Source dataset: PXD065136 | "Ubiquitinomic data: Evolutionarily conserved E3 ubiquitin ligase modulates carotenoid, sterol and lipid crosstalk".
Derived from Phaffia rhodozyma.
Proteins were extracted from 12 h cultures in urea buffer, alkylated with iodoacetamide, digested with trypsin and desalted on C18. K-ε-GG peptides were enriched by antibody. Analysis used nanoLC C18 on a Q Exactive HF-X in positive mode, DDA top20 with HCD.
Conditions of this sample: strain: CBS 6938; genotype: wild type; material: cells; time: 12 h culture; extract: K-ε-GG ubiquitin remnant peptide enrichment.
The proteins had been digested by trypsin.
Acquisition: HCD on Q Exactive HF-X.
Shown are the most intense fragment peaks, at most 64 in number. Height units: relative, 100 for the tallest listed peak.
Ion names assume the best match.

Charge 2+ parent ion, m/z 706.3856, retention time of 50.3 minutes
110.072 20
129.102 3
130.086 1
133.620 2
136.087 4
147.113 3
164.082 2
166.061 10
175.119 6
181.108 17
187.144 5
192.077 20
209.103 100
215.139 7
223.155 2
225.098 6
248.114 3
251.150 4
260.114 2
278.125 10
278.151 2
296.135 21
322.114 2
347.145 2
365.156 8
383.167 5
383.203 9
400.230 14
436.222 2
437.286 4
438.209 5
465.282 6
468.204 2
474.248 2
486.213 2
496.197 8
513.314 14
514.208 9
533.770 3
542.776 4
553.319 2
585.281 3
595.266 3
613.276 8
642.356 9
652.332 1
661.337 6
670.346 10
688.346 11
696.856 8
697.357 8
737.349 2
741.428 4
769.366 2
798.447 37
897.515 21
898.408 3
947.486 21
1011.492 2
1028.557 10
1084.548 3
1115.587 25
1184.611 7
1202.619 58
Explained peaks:
m/z 147.113: y1
m/z 278.151: y2
m/z 436.222: y4
m/z 737.349: y7
m/z 947.486: y9
m/z 474.248: y9^2
m/z 1084.548: y10
m/z 542.776: y10^2
m/z 215.139: b2
m/z 465.282: b4
m/z 129.102: y1-H2O
m/z 130.086: y1-NH3
m/z 533.770: y10-H2O^2
m/z 187.144: a2
m/z 437.286: a4
m/z 110.072: imm H
Interpretation: TIIHPLATESAMK - very likely, 90%
Chemical formula: C62H106N16O19S
Precursor mass error: +1.8 ppm
Cleavages seen: 7 of 12
Protein: 60s ribosomal protein l25 (A0A0F7SFU4)
Precursor neutral mass: 1410.757 Da
Residues whose order the peaks leave open: T1-I2, P5-L6, A7-E9, S10-A11
Apparently also in the isolation window: AHSSMVGVELPQR, charge 2, m/z 705.86; its peaks: y1 175.119, b2 209.103, b3 296.135, b4 383.167, y3 400.230, y4 513.314, b5 514.208, b6 613.276, y5 642.356, y6 741.428, b8 769.366, y7 798.447, y8 897.515, b9 898.408, b10 1011.492, y9 1028.557, y10 1115.587, y11 1202.619